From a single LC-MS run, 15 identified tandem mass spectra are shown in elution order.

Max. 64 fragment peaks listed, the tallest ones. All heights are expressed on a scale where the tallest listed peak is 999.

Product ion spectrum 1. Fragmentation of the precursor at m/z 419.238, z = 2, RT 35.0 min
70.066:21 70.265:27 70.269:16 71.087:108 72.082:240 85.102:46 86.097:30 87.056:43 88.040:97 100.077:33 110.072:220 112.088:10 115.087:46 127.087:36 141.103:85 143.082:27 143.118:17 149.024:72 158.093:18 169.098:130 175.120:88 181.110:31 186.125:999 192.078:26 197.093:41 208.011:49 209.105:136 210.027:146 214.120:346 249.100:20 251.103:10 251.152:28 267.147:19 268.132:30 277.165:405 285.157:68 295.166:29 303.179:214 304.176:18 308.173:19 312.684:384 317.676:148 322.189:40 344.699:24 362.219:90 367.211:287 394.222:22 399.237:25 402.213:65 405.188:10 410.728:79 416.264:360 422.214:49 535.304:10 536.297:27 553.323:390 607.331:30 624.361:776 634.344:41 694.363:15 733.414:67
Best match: NVAHLGAR, almost certain
Modifications: none
Matched intensity: 76%
Labelled peaks: [(72.082, "imm(V)"), (86.097, "imm(L/I)"), (87.056, "a1"), (110.072, "imm(H)"), (112.088, "imm(R-NH3)"), (158.093, "y1-NH3"), (175.120, "y1"), (181.110, "AH-CO internal"), (186.125, "a2"), (197.093, "b2-NH3"), (209.105, "AH internal"), (214.120, "b2"), (251.152, "HL internal"), (267.147, "b3-H2O"), (268.132, "b3-NH3"), (277.165, "y5 2+"), (285.157, "b3"), (303.179, "y3"), (308.173, "VAH internal"), (312.684, "y6 2+"), (322.189, "AHL internal"), (362.219, "y7 2+"), (394.222, "a4"), (399.237, "y4-NH3"), (405.188, "b4-NH3"), (410.728, "prec-NH3 2+"), (416.264, "y4"), (422.214, "b4"), (535.304, "b5"), (536.297, "y5-NH3"), (553.323, "y5"), (607.331, "y6-NH3"), (624.361, "y6")]

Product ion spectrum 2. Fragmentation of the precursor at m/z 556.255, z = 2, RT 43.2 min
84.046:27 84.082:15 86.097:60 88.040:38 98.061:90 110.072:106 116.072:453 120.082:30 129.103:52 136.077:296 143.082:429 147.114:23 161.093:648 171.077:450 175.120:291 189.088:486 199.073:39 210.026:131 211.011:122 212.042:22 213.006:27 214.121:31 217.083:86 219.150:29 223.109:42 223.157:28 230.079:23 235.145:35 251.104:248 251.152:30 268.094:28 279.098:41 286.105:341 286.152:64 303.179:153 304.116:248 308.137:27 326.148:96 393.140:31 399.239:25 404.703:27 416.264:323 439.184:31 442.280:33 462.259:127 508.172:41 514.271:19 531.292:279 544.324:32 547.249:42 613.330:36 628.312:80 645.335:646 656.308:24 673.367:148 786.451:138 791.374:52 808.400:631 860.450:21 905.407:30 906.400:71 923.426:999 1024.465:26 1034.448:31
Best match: STDYNDLQR, almost certain
Modifications: none
Matched intensity: 73%
Labelled peaks: [(84.046, "imm(Q-NH3)"), (86.097, "imm(L/I)"), (88.040, "imm(D)"), (136.077, "imm(Y)"), (161.093, "a2"), (171.077, "b2-H2O"), (175.120, "y1"), (189.088, "b2"), (199.073, "TD-H2O internal"), (217.083, "TD internal"), (230.079, "ND internal"), (251.104, "DY-CO internal"), (279.098, "DY internal"), (286.105, "b3-H2O"), (286.152, "y2-NH3"), (303.179, "y2"), (304.116, "b3"), (393.140, "DYN internal"), (399.239, "y3-NH3"), (404.703, "y6 2+"), (416.264, "y3"), (508.172, "DYND internal"), (531.292, "y4"), (547.249, "prec-H2O 2+"), (628.312, "y5-NH3"), (645.335, "y5"), (791.374, "y6-NH3"), (808.400, "y6"), (906.400, "y7-NH3"), (923.426, "y7")]

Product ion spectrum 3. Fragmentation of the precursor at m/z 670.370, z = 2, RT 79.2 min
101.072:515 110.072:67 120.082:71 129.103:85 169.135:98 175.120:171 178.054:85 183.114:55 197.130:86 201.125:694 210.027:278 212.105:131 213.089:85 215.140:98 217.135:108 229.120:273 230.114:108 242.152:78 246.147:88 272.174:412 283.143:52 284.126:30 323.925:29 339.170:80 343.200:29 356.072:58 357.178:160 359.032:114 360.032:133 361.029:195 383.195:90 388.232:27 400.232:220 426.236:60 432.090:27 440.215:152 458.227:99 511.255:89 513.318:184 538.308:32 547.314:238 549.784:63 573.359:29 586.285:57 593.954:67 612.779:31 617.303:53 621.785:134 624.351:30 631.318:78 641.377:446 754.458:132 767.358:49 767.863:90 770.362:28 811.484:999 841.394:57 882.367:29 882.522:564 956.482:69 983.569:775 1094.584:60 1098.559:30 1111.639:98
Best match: DLQTAGIQIQPR, almost certain
Modifications: none
Matched intensity: 70%
Labelled peaks: [(101.072, "imm(Q)"), (175.120, "y1"), (201.125, "a2"), (212.105, "QT-H2O internal"), (229.120, "b2"), (230.114, "QT internal"), (242.152, "LQ internal"), (272.174, "y2"), (339.170, "b3-H2O"), (343.200, "LQT internal"), (357.178, "b3"), (400.232, "y3"), (440.215, "b4-H2O"), (458.227, "b4"), (511.255, "b5-H2O"), (513.318, "y4"), (547.314, "y10-H2O 2+"), (586.285, "b6"), (624.351, "y5-NH3"), (641.377, "y5"), (754.458, "y6"), (811.484, "y7"), (882.522, "y8"), (983.569, "y9"), (1111.639, "y10")]

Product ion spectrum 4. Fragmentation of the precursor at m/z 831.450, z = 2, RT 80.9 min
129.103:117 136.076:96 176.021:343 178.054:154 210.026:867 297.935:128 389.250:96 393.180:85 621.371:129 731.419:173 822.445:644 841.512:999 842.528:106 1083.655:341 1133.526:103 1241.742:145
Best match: EAGYGTGGKPLEITIR, highly likely
Modifications: none
Matched intensity: 58%
Labelled peaks: [(136.076, "imm(Y)"), (389.250, "y3"), (621.371, "y12 2+"), (731.419, "y14 2+"), (822.445, "prec-H2O 2+"), (841.512, "y7"), (1083.655, "y10"), (1241.742, "y12")]

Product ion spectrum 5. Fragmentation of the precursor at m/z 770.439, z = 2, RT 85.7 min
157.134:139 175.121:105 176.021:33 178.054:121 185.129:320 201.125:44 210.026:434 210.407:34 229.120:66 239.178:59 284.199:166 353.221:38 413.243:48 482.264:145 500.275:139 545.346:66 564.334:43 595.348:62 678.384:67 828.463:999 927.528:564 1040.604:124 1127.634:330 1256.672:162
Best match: ALVESIVPADKLER, almost certain
Modifications: none
Matched intensity: 83%
Labelled peaks: [(157.134, "a2"), (175.121, "y1"), (185.129, "b2"), (201.125, "SI internal"), (229.120, "VE internal"), (284.199, "b3"), (413.243, "b4"), (482.264, "b5-H2O"), (500.275, "b5"), (545.346, "y4"), (564.334, "y10 2+"), (595.348, "b6-H2O"), (678.384, "y12 2+"), (828.463, "y7"), (927.528, "y8"), (1040.604, "y9"), (1127.634, "y10"), (1256.672, "y11")]

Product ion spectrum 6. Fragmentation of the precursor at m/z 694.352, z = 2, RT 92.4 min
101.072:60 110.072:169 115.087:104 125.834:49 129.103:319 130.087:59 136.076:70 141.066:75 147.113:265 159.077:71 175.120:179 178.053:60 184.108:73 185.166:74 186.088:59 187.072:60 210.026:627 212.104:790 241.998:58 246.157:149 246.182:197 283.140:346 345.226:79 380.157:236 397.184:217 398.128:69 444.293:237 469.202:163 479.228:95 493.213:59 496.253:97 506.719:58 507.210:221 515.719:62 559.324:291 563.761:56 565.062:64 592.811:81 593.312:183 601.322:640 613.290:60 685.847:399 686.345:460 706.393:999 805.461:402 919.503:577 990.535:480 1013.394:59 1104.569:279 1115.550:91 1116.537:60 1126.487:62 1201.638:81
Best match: ADPNANVFDVVAR, almost certain
Modifications: none
Matched intensity: 66%
Labelled peaks: [(159.077, "a2"), (175.120, "y1"), (184.108, "PN-CO internal"), (186.088, "NA internal"), (187.072, "b2"), (212.104, "PN internal"), (246.157, "y2"), (283.140, "PNA internal"), (345.226, "y3"), (380.157, "b4-H2O"), (397.184, "PNAN internal"), (444.293, "y4"), (469.202, "b5"), (496.253, "PNANV internal"), (559.324, "y5"), (592.811, "y11-NH3 2+"), (601.322, "y11 2+"), (685.847, "prec-NH3 2+"), (686.345, "prec-NH3 2+ isotope"), (706.393, "y6"), (805.461, "y7"), (919.503, "y8"), (990.535, "y9"), (1201.638, "y11")]

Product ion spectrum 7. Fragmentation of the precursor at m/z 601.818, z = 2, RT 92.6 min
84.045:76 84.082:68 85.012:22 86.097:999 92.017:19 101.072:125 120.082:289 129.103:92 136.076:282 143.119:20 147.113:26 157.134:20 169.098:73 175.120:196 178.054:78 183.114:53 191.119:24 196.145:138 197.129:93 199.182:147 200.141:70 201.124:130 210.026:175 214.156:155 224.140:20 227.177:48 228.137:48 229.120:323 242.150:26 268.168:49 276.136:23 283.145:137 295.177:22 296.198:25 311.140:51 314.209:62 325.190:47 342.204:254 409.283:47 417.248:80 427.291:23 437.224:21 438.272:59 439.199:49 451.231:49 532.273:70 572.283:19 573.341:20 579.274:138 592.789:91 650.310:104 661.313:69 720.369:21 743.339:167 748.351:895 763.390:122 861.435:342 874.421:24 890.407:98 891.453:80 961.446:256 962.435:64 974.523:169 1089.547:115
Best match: LDLISEDIER, almost certain
Modifications: none
Matched intensity: 52%
Labelled peaks: [(84.045, "imm(E-H2O)"), (86.097, "imm(L/I)"), (175.120, "y1"), (199.182, "LI-CO internal"), (201.124, "a2"), (227.177, "LI internal"), (229.120, "b2"), (314.209, "a3"), (342.204, "b3"), (417.248, "y3"), (532.273, "y4"), (661.313, "y5"), (748.351, "y6"), (861.435, "y7"), (974.523, "y8"), (1089.547, "y9")]
Looks chimeric with: QIAFYEFER [z=2] - b2 242.150, y3 451.231, y5 743.339, y6 890.407, y7 961.446

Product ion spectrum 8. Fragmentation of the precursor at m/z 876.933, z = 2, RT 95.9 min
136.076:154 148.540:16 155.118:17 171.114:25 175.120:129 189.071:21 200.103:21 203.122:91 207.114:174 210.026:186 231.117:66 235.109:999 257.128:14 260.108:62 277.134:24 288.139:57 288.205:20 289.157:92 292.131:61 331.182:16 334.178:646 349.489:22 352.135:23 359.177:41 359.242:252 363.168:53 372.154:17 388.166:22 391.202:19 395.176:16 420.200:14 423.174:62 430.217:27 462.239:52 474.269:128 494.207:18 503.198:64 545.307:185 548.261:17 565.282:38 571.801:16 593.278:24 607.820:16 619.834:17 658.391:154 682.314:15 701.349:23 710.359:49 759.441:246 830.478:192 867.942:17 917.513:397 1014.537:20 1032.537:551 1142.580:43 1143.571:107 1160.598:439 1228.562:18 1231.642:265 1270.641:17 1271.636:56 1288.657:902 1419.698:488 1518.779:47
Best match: YAVMGAQDSATLADAIR, almost certain
Modifications: none
Matched intensity: 89%
Labelled peaks: [(136.076, "imm(Y)"), (171.114, "AV internal"), (175.120, "y1"), (189.071, "MG internal"), (200.103, "AQ internal"), (203.122, "VM-CO internal"), (207.114, "a2"), (231.117, "VM internal"), (235.109, "b2"), (260.108, "MGA internal"), (288.139, "VMG internal"), (288.205, "y2"), (334.178, "b3"), (359.177, "AVMG internal"), (359.242, "y3"), (372.154, "GAQD internal"), (388.166, "MGAQ internal"), (474.269, "y4"), (545.307, "y5"), (565.282, "a6"), (571.801, "y11-H2O 2+"), (593.278, "b6"), (658.391, "y6"), (701.349, "y14-H2O 2+"), (710.359, "y14 2+"), (759.441, "y7"), (830.478, "y8"), (917.513, "y9"), (1032.537, "y10"), (1142.580, "y11-H2O"), (1143.571, "y11-NH3"), (1160.598, "y11"), (1231.642, "y12"), (1270.641, "y13-H2O"), (1271.636, "y13-NH3"), (1288.657, "y13"), (1419.698, "y14"), (1518.779, "y15")]

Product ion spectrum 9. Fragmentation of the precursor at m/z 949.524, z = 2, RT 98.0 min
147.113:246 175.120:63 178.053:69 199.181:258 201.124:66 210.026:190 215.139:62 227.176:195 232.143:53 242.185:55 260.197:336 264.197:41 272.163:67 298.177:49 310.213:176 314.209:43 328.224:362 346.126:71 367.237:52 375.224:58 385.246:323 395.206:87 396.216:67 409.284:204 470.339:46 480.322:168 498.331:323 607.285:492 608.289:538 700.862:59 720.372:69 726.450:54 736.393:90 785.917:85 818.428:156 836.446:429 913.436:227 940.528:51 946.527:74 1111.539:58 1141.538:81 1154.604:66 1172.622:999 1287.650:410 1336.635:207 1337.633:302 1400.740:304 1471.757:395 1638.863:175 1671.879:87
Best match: IITVAIDPEKGVTADDLK, almost certain
Modifications: none
Matched intensity: 70%
Labelled peaks: [(147.113, "y1"), (199.181, "a2"), (201.124, "TV internal"), (215.139, "IT internal"), (227.176, "b2"), (242.185, "y2-H2O"), (260.197, "y2"), (272.163, "TVA internal"), (310.213, "b3-H2O"), (314.209, "ITV internal"), (328.224, "b3"), (375.224, "y3"), (385.246, "ITVA internal"), (409.284, "b4-H2O"), (480.322, "b5-H2O"), (498.331, "b5"), (700.862, "y13 2+"), (726.450, "b7"), (736.393, "y14 2+"), (785.917, "y15 2+"), (818.428, "y8"), (836.446, "y16 2+"), (940.528, "prec-H2O 2+"), (946.527, "y9"), (1154.604, "y11-H2O"), (1172.622, "y11"), (1287.650, "y12"), (1400.740, "y13"), (1471.757, "y14"), (1638.863, "b16"), (1671.879, "y16")]

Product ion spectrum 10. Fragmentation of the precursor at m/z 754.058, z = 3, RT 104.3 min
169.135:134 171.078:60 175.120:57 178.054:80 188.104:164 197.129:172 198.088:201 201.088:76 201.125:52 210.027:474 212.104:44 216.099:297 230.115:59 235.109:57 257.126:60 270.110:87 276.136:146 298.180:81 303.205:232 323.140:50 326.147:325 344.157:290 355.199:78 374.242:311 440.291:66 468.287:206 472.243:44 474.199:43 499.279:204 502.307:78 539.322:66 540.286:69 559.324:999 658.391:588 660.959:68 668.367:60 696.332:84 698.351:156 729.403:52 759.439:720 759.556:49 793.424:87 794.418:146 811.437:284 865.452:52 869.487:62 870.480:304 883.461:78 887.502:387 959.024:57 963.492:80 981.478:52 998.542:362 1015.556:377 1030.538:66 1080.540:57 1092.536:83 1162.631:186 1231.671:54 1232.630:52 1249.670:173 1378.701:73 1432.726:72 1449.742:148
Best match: NTQPVTGIAESFQQTVGQAGVK, almost certain
Modifications: none
Matched intensity: 84%
Labelled peaks: [(169.135, "PV-CO internal"), (188.104, "a2"), (197.129, "PV internal"), (198.088, "b2-H2O"), (201.088, "AE internal"), (201.125, "VT internal"), (212.104, "TQ-H2O internal"), (216.099, "b2"), (230.115, "TQ internal"), (235.109, "SF internal"), (257.126, "QQ internal"), (276.136, "FQ internal"), (298.180, "PVT internal"), (303.205, "y3"), (326.147, "b3-H2O"), (344.157, "b3"), (355.199, "PVTG internal"), (374.242, "y4"), (468.287, "PVTGI internal"), (499.279, "y10-H2O 2+"), (502.307, "y5"), (539.322, "PVTGIA internal"), (540.286, "b5"), (559.324, "y6"), (658.391, "y7"), (698.351, "b7"), (759.439, "y8"), (793.424, "b8-H2O"), (794.418, "b8-NH3"), (811.437, "b8"), (865.452, "b9-NH3"), (869.487, "y9-H2O"), (870.480, "y9-NH3"), (887.502, "y9"), (959.024, "y19 2+"), (998.542, "y10-NH3"), (1015.556, "y10"), (1080.540, "b11-H2O"), (1162.631, "y11"), (1232.630, "y12-NH3"), (1249.670, "y12"), (1378.701, "y13"), (1432.726, "y14-NH3"), (1449.742, "y14")]

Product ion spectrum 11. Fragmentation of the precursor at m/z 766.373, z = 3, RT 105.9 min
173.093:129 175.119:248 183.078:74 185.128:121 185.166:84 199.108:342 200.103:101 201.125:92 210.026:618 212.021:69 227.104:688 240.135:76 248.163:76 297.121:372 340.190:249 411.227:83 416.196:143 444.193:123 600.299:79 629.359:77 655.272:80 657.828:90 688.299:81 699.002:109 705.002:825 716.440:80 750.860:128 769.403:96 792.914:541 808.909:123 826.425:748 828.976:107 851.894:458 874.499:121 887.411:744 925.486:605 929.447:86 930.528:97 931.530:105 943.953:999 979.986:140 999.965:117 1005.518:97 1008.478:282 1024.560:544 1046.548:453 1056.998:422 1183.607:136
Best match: IAPELASDGEMHGDSALSEVLR, almost certain
Modifications: none
Matched intensity: 45%
Labelled peaks: [(175.119, "y1"), (185.128, "b2"), (340.190, "PEL internal"), (411.227, "b4"), (657.828, "y12 2+"), (705.002, "y20 3+"), (716.440, "y6"), (750.860, "y14 2+"), (851.894, "y16 2+"), (874.499, "y8"), (887.411, "y17 2+"), (943.953, "y18 2+"), (999.965, "y19-NH3 2+"), (1008.478, "y19 2+"), (1046.548, "y10"), (1056.998, "y20 2+"), (1183.607, "y11")]

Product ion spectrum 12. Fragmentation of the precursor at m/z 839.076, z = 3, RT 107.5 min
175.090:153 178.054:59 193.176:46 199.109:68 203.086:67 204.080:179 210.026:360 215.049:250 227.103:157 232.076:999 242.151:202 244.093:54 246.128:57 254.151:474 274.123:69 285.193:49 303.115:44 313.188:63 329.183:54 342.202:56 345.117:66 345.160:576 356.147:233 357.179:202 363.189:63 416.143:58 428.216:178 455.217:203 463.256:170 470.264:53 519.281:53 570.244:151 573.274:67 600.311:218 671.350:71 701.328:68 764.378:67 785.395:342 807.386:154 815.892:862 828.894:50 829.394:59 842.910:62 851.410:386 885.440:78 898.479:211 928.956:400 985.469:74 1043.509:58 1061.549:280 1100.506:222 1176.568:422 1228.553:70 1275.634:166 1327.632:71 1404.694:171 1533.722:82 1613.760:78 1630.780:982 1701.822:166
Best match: AC[+57.0215]LLDAGLAPEEVDYINAHGTGTK, almost certain
Modifications: carbamidomethylation on C2
Matched intensity: 73%
Labelled peaks: [(199.109, "PE-CO internal"), (204.080, "a2"), (227.103, "PE internal"), (232.076, "b2"), (242.151, "AGL internal"), (244.093, "DAG internal"), (246.128, "C[+57.0215]L-CO internal"), (274.123, "C[+57.0215]L internal"), (313.188, "AGLA internal"), (342.202, "LLD internal"), (345.160, "b3"), (356.147, "PEE internal"), (357.179, "LDAG internal"), (455.217, "PEEV internal"), (463.256, "y5"), (570.244, "PEEVD internal"), (573.274, "b5"), (600.311, "y6"), (671.350, "y7"), (701.328, "b7"), (785.395, "y8"), (807.386, "y15-NH3 2+"), (815.892, "y15 2+"), (842.910, "y16-NH3 2+"), (851.410, "y16 2+"), (885.440, "b9"), (898.479, "y9"), (1061.549, "y10"), (1176.568, "y11"), (1275.634, "y12"), (1404.694, "y13"), (1533.722, "y14"), (1613.760, "y15-NH3"), (1630.780, "y15"), (1701.822, "y16")]

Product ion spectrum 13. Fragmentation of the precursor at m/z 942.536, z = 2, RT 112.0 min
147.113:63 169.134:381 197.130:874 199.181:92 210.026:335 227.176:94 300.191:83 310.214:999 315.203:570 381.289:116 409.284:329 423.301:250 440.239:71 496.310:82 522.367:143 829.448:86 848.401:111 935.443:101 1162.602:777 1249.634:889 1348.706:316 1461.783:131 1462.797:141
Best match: LIPVLVSPTGGVC[+57.0215]YLPAK, highly likely
Modifications: carbamidomethylation on C13
Matched intensity: 86%
Labelled peaks: [(147.113, "y1"), (169.134, "PV-CO internal"), (197.130, "PV internal"), (199.181, "a2"), (227.176, "b2"), (300.191, "LVS internal"), (310.214, "IPV internal"), (315.203, "y3"), (409.284, "PVLV internal"), (423.301, "b4"), (829.448, "y16 2+"), (1162.602, "y11"), (1249.634, "y12"), (1348.706, "y13"), (1461.783, "y14"), (1462.797, "y14 isotope")]

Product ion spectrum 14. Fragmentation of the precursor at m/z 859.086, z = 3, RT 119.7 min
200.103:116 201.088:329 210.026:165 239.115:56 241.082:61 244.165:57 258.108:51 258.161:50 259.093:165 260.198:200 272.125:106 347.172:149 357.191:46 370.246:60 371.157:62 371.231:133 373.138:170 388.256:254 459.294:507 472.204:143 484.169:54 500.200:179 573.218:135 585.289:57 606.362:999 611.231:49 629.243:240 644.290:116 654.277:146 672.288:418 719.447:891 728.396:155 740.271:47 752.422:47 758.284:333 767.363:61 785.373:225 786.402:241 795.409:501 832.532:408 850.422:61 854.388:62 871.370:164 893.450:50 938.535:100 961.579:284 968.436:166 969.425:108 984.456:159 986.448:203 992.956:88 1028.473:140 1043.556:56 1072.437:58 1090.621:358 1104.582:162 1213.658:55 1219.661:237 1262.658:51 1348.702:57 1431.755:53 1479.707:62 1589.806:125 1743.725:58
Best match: AEAGEDVLSNPGSEEEEILFAQIK, almost certain
Modifications: none
Matched intensity: 77%
Labelled peaks: [(200.103, "AQ internal"), (201.088, "b2"), (241.082, "EE-H2O internal"), (258.108, "EAG internal"), (259.093, "EE internal"), (260.198, "y2"), (272.125, "b3"), (347.172, "FAQ internal"), (370.246, "y3-H2O"), (371.157, "PGSE internal"), (371.231, "y3-NH3"), (373.138, "AGED internal"), (388.256, "y3"), (459.294, "y4"), (500.200, "PGSEE internal"), (573.218, "b6"), (606.362, "y5"), (629.243, "PGSEEE internal"), (644.290, "a7"), (654.277, "b7-H2O"), (672.288, "b7"), (719.447, "y6"), (767.363, "b8-H2O"), (785.373, "b8"), (786.402, "y14-H2O 2+"), (795.409, "y14 2+"), (832.532, "y7"), (854.388, "b9-H2O"), (961.579, "y8"), (968.436, "b10-H2O"), (969.425, "b10-NH3"), (986.448, "b10"), (1090.621, "y9"), (1219.661, "y10"), (1348.702, "y11"), (1589.806, "y14"), (1743.725, "b17")]

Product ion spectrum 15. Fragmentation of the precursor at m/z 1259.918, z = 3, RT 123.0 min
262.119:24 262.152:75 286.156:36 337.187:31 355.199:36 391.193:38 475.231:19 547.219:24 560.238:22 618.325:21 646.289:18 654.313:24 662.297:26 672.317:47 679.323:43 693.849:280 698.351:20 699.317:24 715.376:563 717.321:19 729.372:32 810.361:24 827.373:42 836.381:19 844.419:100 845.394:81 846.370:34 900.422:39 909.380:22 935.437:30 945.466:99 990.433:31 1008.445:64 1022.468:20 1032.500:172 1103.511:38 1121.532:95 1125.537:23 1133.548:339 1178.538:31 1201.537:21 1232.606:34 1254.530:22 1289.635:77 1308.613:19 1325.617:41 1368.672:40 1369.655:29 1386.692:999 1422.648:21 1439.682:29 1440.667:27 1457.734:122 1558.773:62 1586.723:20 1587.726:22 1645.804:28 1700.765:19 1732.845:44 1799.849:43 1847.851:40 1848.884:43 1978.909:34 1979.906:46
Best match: VWSGTDAQYLGFNFNVMDSSTAPGVTSTEPGGLESR, almost certain
Modifications: none
Matched intensity: 86%
Labelled peaks: [(262.119, "FN internal"), (262.152, "y2"), (286.156, "b2"), (355.199, "PGVT internal"), (391.193, "y3"), (475.231, "NFNV internal"), (618.325, "y6"), (646.289, "b6"), (693.849, "y14 2+"), (698.351, "y7-NH3"), (699.317, "b7-H2O"), (715.376, "y7"), (717.321, "b7"), (729.372, "y15 2+"), (827.373, "b8-H2O"), (844.419, "y8"), (945.466, "y9"), (990.433, "b9-H2O"), (1008.445, "b9"), (1032.500, "y10"), (1103.511, "b10-H2O"), (1121.532, "b10"), (1133.548, "y11"), (1178.538, "b11"), (1232.606, "y12"), (1289.635, "y13"), (1325.617, "b12"), (1368.672, "y14-H2O"), (1369.655, "y14-NH3"), (1386.692, "y14"), (1422.648, "b13-NH3"), (1439.682, "b13"), (1457.734, "y15"), (1558.773, "y16"), (1586.723, "b14"), (1587.726, "b14 isotope"), (1645.804, "y17"), (1700.765, "b15"), (1732.845, "y18"), (1799.849, "b16"), (1847.851, "y19"), (1978.909, "y20"), (1979.906, "y20 isotope")]

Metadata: Protein cleavage by trypsin. Run on Q Exactive.